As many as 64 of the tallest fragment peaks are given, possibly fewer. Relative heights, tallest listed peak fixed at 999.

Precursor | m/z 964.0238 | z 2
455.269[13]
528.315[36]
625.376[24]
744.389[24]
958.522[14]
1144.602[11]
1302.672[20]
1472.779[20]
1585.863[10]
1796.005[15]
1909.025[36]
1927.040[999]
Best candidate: MPLIGLGTWK(hib)SEPGQVK, probable
PTMs: hydroxyisobutyrylation on K10 | Chemical formula: C88H143N21O25S | Calculated monoisotopic mass: 1926.0285 Da | Mass error: +2.4 ppm | Matched intensity: 97% | Backbone bonds with an ion: 8 of 16 | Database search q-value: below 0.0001 | Residues whose order the peaks leave open: P2-L3, G5-L6, G7-T8, S11-E12, P13-K17
Assigned peaks: 1927.04 is prec; 528.32 is y5; 625.38 is b6; 744.39 is y7; 1472.78 is y13; 1302.67 is y11; 1796.01 is y16; 958.52 is y8; 455.27 is b4; 1144.60 is y9; 1585.86 is y14

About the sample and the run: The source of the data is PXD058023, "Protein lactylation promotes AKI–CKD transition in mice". The sample derives from Mus musculus. Sample conditions: material: kidney. Digestion: trypsin. Note that the instrument was timsTOF Pro. These are deconvoluted peaks, so an ion of higher charge, the precursor included, can appear at its 1+ m/z.